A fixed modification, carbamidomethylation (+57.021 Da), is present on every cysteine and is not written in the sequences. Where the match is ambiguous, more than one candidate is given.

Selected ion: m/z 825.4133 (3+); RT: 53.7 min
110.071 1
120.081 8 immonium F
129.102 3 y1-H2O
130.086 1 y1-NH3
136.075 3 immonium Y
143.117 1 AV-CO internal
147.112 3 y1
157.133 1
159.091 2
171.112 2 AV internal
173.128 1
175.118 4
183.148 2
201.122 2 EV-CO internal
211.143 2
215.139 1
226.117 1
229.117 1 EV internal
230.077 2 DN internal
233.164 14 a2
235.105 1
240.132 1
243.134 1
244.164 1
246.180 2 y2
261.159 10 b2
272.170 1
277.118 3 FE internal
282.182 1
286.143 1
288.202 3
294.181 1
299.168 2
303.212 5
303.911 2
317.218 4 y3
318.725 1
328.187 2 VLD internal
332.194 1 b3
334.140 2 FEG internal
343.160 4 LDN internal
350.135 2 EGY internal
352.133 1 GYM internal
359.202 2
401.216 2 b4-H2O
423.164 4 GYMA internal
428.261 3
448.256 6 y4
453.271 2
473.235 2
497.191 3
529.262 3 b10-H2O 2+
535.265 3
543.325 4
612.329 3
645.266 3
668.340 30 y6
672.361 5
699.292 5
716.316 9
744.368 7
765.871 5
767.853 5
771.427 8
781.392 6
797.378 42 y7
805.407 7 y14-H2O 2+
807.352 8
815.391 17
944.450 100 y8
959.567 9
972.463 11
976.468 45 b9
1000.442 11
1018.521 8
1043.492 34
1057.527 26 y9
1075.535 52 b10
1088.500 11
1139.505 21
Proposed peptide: FLASGKQDEVLDNIFEGYMAVK
P(correct): 99%
Modified residues: none | Chemical formula: C112H172N26O35S | Theoretical neutral mass: 2473.2199 Da | Precursor mass error: -0.7 ppm | Intensity explained: 61% | Bond coverage: 12 of 21 | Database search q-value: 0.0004 | Source protein: Phosphate acetyltransferase (PPAR00522_LOCUS16379, A0A7S0VCB8) | Neutral mass: 2473.218 Da | Order not shown by the fragments: F1-L2, S4-E9, L11-N13, G17-Y18

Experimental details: The sample analysed here came from Polytomella sp. SAG 198.80. Sample conditions: strain: SAG 198.80; material: cells; medium: HBP medium with butyrate (1 gC/L); time: exponential growth phase. Protease for the digest: trypsin. MS instrument: Q Exactive HF.